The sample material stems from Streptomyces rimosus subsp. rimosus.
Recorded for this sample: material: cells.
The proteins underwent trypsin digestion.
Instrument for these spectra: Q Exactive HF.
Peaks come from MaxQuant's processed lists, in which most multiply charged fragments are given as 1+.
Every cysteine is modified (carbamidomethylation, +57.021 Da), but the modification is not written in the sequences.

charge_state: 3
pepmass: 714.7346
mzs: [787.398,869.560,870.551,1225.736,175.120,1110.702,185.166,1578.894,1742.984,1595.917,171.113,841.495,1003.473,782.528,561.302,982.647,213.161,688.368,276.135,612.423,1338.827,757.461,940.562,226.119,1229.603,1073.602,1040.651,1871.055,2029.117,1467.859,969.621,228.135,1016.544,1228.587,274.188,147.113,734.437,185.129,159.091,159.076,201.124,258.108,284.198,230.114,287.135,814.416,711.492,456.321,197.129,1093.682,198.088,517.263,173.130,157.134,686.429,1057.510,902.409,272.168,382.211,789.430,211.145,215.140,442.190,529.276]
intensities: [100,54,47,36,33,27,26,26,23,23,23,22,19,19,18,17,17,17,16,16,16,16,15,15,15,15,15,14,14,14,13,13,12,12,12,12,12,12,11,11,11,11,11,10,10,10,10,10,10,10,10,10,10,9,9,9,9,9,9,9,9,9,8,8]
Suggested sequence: LGTGAFQELDQLSAVRPLVK
ID confidence: 0.99
Modified residues: none | Chemical formula: C96H160N26O29 | Calculated monoisotopic mass: 2141.1845 Da | Mass error: -1.2 ppm | Intensity explained: 40% | Source protein: Acetolactate synthase isozyme 1 large subunit (ilvB3, A0ABY3Z261) | Residues: 111-130 | Measured neutral mass: 2141.182 Da
Fragment annotation:
147.11  y1
171.11  b2
230.11  int TGA
276.14  int GAF
287.14  int GTGA
382.21  b5-H2O
456.32  y4
529.28  b6-H2O
612.42  y5
711.49  y6
734.44  y13++
782.53  y7
869.56  y8
982.65  y9
1093.68  y10-NH3
1110.70  y10
1225.74  y11
1338.83  y12
1467.86  y13
1578.89  y14-NH3
1595.92  y14
1742.98  y15
1871.06  y17
2029.12  y19